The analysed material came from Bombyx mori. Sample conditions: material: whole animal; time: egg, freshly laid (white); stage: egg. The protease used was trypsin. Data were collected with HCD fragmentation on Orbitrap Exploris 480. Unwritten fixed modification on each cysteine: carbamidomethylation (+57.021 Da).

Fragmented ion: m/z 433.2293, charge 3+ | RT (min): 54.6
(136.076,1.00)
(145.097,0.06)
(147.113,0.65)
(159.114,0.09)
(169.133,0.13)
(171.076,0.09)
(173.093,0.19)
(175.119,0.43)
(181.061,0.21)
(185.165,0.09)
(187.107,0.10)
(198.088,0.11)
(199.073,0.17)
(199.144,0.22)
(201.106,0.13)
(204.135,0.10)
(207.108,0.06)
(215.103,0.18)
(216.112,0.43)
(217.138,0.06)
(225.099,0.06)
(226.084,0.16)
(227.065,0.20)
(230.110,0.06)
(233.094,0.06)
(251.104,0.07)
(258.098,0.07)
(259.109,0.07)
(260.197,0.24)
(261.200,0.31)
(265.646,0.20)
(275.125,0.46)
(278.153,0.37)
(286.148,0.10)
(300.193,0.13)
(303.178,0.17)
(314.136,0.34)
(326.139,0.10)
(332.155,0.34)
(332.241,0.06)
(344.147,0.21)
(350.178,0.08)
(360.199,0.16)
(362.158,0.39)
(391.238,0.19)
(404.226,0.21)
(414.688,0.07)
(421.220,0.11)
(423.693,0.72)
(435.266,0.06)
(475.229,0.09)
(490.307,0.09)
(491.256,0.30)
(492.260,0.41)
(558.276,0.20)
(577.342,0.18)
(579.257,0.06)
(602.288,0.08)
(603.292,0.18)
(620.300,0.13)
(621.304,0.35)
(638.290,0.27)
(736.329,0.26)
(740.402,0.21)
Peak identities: 136.076 imm. Y, 147.113 y1, 275.125 b2, 362.158 b3, 278.153 y2, 740.402 y6, 344.147 b3-H2O, 558.276 b5, 391.238 y3, 577.342 y5, 300.193 internal-SVI, 421.220 internal-HSPV, 490.307 y4, 230.110 b4²⁺
Top candidate: HHSPVYSVIMK [0.99]
Modifications: none
Matched intensity: 32%
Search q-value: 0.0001
Source protein: Egg-specific protein (693022, Q17219)
Protein positions: 106-116
Precursor neutral mass: 1296.666 Da